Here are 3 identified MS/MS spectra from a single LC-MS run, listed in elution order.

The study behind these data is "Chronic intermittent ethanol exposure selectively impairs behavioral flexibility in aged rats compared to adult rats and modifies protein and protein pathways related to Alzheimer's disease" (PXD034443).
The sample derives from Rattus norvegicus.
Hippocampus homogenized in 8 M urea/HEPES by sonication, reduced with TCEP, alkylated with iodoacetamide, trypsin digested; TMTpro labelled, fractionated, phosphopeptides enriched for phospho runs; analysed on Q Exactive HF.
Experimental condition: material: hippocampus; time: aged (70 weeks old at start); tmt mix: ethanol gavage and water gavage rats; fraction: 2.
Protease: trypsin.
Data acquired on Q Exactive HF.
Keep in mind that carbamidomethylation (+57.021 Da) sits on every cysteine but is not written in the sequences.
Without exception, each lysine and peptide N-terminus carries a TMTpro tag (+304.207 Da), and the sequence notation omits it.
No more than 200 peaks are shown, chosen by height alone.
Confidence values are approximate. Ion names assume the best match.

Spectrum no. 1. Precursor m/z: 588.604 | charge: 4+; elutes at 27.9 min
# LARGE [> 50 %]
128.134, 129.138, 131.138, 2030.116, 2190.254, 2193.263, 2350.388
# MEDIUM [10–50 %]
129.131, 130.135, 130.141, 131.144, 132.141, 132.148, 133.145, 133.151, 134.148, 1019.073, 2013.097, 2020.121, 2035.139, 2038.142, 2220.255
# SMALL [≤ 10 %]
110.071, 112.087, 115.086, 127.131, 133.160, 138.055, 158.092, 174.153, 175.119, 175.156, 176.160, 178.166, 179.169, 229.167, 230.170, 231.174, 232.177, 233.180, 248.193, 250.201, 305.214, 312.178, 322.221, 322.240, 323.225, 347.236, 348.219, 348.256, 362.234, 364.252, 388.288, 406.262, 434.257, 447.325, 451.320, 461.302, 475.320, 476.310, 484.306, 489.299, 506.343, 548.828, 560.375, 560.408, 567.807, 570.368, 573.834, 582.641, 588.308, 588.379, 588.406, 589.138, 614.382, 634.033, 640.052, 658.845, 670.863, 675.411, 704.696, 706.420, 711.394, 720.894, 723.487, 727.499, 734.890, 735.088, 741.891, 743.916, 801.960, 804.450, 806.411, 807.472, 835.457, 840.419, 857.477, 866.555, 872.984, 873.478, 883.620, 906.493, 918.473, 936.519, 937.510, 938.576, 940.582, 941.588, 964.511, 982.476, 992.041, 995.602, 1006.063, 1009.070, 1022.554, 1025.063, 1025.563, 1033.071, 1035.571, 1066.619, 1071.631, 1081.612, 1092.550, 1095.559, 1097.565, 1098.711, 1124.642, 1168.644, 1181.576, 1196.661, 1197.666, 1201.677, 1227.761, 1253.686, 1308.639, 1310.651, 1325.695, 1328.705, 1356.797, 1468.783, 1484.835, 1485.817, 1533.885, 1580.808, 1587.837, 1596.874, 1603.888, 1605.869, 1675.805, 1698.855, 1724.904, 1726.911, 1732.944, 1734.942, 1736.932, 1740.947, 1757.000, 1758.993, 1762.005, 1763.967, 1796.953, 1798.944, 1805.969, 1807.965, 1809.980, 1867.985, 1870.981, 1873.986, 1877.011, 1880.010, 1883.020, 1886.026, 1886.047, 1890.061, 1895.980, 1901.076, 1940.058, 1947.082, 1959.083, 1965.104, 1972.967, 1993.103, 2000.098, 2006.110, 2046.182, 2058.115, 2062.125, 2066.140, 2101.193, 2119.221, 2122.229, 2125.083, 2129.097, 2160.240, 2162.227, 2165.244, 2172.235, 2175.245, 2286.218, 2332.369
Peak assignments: 129.138 reporter ion, 131.138 reporter ion, 128.134 reporter ion, 131.144 reporter ion, 132.141 reporter ion, 130.141 reporter ion, 129.131 reporter ion, 133.151 reporter ion, 132.148 reporter ion, 133.145 reporter ion, 130.135 reporter ion, 134.148 reporter ion, 451.320 y1, 305.214 cleaved tag, 1253.686 b5, 434.257 b1, 1124.642 b4, 995.602 b3, 1098.711 y4, 1901.076 b8, 866.555 b2, 614.382 y5++, 883.620 y2, 127.131 reporter ion, 1356.797 y6, 734.890 b7++, 640.052 y8+++, 406.262 a1, 489.299 b3-H2O++, 506.343 y3++, 670.863 b6++, 1468.783 b7, 1227.761 y5
Match: EKEEESQKK (confidence 90%)
Chemical formula: C78[13C]28H179N17[15N]8O32
Cleavages seen: 8 of 8

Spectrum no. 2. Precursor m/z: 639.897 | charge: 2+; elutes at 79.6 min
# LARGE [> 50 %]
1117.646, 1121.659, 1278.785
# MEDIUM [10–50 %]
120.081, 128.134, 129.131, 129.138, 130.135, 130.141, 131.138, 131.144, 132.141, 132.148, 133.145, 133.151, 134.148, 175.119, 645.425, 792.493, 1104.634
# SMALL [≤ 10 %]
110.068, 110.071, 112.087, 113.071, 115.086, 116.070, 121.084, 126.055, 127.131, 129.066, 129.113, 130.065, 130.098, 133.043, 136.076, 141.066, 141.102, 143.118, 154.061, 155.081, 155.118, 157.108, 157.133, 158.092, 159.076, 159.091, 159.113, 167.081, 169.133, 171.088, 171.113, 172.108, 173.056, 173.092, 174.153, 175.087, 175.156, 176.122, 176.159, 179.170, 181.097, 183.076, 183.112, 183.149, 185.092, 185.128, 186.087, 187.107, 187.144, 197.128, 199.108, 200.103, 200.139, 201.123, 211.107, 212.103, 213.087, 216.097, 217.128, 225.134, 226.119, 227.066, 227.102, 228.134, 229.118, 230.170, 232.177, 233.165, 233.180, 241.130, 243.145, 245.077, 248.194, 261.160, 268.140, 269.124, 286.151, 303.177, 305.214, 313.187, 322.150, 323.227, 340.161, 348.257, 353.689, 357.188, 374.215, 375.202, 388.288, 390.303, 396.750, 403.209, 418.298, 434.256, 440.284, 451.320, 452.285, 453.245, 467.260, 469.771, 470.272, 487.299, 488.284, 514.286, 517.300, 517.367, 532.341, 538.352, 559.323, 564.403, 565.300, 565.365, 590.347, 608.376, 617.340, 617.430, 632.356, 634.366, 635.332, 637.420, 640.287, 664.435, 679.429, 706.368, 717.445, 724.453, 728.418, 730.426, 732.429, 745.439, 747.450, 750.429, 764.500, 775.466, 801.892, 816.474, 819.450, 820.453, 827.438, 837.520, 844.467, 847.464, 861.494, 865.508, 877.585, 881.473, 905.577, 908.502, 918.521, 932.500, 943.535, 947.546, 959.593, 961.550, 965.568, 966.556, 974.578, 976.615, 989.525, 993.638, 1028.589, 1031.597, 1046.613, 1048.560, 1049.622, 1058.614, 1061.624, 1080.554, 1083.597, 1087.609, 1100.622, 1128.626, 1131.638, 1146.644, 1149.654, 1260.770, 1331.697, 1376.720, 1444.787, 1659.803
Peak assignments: 1278.785 p, 128.134 reporter ion, 129.131 reporter ion, 130.135 reporter ion, 133.145 reporter ion, 132.148 reporter ion, 130.141 reporter ion, 129.138 reporter ion, 134.148 reporter ion, 131.144 reporter ion, 133.151 reporter ion, 131.138 reporter ion, 132.141 reporter ion, 792.493 b4, 645.425 b3, 175.119 y1, 120.081 imm F, 861.494 y7, 905.577 b5, 418.298 b1, 532.341 b2, 634.366 y5, 976.615 b6, 747.450 y6, 305.214 cleaved tag, 286.151 y2-NH3, 357.188 y3-NH3, 764.500 a4, 844.467 y7-NH3, 390.303 a1, 487.299 y4, 158.092 y1-NH3, 374.215 y3, 617.430 a3, 375.202 int(NLF), 470.272 y4-NH3, 617.340 y5-NH3, 303.177 y2, 112.087 imm R-NH3, 488.284 int(NLFL), 877.585 a5, 157.108 y1-H2O, 775.466 b4-NH3, 730.426 y6-NH3, 313.187 int(LAQ), 127.131 reporter ion, 121.084 imm F 13C, 129.113 imm R, 959.593 b6-NH3, 176.122 y1 13C
Match: LNLFLAQR (confidence 99%)
Chemical formula: C53[13C]7H100N14[15N]2O14
Cleavages seen: 7 of 7

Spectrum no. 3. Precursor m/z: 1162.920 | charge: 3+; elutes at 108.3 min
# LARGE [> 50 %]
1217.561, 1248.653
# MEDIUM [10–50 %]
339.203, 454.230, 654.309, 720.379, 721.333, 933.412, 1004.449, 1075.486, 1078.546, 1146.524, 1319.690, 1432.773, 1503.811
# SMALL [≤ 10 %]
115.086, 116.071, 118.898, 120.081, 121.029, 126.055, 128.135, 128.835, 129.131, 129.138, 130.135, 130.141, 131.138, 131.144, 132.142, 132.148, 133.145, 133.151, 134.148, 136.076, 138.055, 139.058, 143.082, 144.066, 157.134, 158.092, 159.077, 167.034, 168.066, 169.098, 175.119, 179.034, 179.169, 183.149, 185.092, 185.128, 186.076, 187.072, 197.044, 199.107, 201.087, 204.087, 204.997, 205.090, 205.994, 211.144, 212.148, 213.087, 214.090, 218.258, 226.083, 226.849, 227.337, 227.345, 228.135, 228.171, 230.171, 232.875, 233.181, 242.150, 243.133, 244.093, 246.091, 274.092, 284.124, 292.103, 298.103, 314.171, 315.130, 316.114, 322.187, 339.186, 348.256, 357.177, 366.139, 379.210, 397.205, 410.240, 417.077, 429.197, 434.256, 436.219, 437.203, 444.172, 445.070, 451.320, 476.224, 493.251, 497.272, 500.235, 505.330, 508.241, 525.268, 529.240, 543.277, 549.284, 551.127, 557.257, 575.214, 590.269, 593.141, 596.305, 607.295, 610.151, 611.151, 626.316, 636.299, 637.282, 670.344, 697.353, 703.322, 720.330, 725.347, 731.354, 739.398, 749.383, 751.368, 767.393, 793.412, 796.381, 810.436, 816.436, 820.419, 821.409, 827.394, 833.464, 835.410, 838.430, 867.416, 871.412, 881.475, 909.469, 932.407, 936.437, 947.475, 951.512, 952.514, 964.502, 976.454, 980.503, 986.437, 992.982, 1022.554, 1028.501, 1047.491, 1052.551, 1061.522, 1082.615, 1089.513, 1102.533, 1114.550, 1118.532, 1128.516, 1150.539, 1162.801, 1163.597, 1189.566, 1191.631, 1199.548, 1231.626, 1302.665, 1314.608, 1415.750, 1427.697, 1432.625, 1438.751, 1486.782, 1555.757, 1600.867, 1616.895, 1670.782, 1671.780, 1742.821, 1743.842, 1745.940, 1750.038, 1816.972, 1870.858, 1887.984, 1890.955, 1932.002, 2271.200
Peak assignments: 1217.561 b10, 1248.653 y11, 1146.524 b9, 721.333 b4, 1319.690 y12, 1075.486 b8, 1004.449 b7, 654.309 int(PLQDAE), 1432.773 y13, 1078.546 y9, 1503.811 y14, 933.412 b6, 454.230 int(PLQD), 339.203 int(PLQ), 720.379 y6, 1191.631 y10, 525.268 int(PLQDA), 607.295 y5, 1616.895 y15, 833.464 y7, 964.502 y8, 1427.697 b12, 1231.626 y11-NH3, 549.284 b2, 213.087 int(DP), 1745.940 y16, 1199.548 b10-H2O, 1302.665 y12-NH3, 1189.566 a10, 183.149 int(PL-CO), 175.119 y1, 129.131 reporter ion, 493.251 y4, 129.138 reporter ion, 211.144 int(PL), 434.256 b1, 132.148 reporter ion, 128.135 reporter ion, 444.172 int(QDAE), 1816.972 y17, 133.145 reporter ion, 133.151 reporter ion, 1932.002 y18, 131.138 reporter ion, 379.210 y3, 134.148 reporter ion, 132.142 reporter ion, 130.135 reporter ion, 130.141 reporter ion, 284.124 int(PDA), 131.144 reporter ion, 1415.750 y13-NH3, 590.269 y5-NH3, 1047.491 a8, 1061.522 y9-NH3, 1128.516 b9-H2O, 315.130 int(QDA), 1670.782 b14, 244.093 int(QD), 703.322 b4-H2O, 322.187 y2, 1555.757 b13, 410.240 int(APLQ), 316.114 int(DAE), 1118.532 a9, 314.171 int(AEL), 986.437 b7-H2O, 1870.858 b16, 476.224 y4-NH3, 1486.782 y14-NH3, 1671.780 b14 13C, 429.197 int(DAEL), 120.081 imm F, 242.150 int(LQ), 201.087 int(AE), 185.128 int(LA), 1314.608 b11, 976.454 a7, 357.177 int(LQD), 298.103 int(DAE-H2O), 158.092 y1-NH3, 115.086 int(AA-CO), 187.072 int(DA), 816.436 y7-NH3, 212.148 int(PL) 13C, 169.098 int(AP), 157.134 int(LA-CO), 228.135 int(IN), 243.133 int(EL), 214.090 int(DP) 13C, 185.092 int(DP-CO), 246.091 int(NM), 159.077 int(DA-CO), 947.475 y8-NH3, 143.082 int(AA)
Match: EDGDPDAAAAPLQDAELALAGINMLLNNGFR (confidence 99%)
Chemical formula: C144[13C]7H241N39[15N]2O51S
Cleavages seen: 28 of 30
Source protein: Tetratricopeptide repeat domain 39C (Ttc39c, A0A0G2JXC8)